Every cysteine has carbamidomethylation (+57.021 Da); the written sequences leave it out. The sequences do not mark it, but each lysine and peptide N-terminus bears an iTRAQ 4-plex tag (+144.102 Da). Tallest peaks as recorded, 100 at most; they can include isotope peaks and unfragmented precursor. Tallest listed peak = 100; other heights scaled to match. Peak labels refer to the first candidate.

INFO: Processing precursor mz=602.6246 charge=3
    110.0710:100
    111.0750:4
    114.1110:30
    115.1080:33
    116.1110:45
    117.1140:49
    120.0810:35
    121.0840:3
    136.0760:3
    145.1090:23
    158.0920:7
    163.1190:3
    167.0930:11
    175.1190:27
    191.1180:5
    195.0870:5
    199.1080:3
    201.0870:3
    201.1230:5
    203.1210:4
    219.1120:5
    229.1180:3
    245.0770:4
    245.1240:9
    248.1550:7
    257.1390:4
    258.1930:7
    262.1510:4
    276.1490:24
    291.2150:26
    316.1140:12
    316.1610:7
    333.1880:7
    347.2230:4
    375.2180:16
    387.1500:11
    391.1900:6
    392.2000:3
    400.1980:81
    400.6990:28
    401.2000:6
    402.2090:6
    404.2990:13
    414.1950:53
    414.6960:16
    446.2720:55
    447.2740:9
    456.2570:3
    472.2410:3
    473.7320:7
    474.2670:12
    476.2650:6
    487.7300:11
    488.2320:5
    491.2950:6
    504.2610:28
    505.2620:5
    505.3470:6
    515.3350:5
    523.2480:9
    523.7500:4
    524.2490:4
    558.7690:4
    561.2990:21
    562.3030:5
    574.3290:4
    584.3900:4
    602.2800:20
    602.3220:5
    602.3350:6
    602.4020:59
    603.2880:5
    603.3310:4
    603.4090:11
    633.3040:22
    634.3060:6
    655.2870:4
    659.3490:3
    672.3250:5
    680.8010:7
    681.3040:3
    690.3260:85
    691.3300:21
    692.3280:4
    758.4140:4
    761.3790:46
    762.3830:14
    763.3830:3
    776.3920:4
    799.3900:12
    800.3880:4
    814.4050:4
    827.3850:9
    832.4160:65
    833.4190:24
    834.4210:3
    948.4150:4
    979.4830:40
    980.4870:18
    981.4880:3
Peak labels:
175.1190: y1+ +R
262.1510: y2+ +S
333.1880: y3+ +A
446.2720: y4+ +I
561.2990: y5+ +D
761.3790: y7+ +AE
832.4160: y8+ +A
979.4830: y9+ +F
276.1490: b1+ +M
375.2180: b2+ +V
504.2610: b3+ +E
633.3040: b4+ +E
690.3260: b5+ +G
827.3850: b6+ +H
414.1950: b6++
487.7300: b7++ +F
523.2480: b8++ +A
558.7690: b9++ +A
680.8010: b11++ +ED
158.0920: y1-NH3+
245.1240: y2-NH3+
316.1610: y3-NH3+
814.4050: y8-H2O+
248.1550: a1+
347.2230: a2+
476.2650: a3+
799.3900: a6+
167.0930: int. GH-CO
191.1180: int. FA-CO
195.0870: int. GH
201.0870: int. AE
201.1230: int. VE-CO
219.1120: int. FA
229.1180: int. VE
245.0770: int. ED
316.1140: int. EEG
387.1500: int. AAED
110.0710: imm. H
120.0810: imm. F
145.1090: tag ion
114.1110: reporter ion
115.1080: reporter ion
116.1110: reporter ion
117.1140: reporter ion
111.0750: imm. H iso1
121.0840: imm. F iso1
414.6960: b6++ iso1
447.2740: y4+ iso1
488.2320: b7++ iso1
505.2620: b3+ iso1
523.7500: b8++ iso1
524.2490: b8++ iso2
562.3030: y5+ iso1
634.3060: b4+ iso1
681.3040: b11++ iso1
691.3300: b5+ iso1
692.3280: b5+ iso2
762.3830: y7+ iso1
763.3830: y7+ iso2
800.3880: a6+ iso1
833.4190: y8+ iso1
834.4210: y8+ iso2
980.4870: y9+ iso1
981.4880: y9+ iso2
Call: MVEEGHFAAEDIASR (prob. 99%)
PTMs: only the fixed ones; Monoisotopic mass: 1804.8536 Da; Mass error: -0.9 ppm; Protein: Spectrin alpha chain, erythrocytic 1 (Spta1, P08032); Location: 857-871; Taxon: Mus musculus; Neutral mass: 1804.852 Da; Order taken from the database: none

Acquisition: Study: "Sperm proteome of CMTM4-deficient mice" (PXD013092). This sample is of Mus musculus origin. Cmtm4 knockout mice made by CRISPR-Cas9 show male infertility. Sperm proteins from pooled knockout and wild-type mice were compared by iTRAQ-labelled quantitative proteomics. Conditions of this sample: material: sperm; itraq mix: Cmtm4 knockout and wild type. Protease for the digest: trypsin. Instrument used: Q Exactive.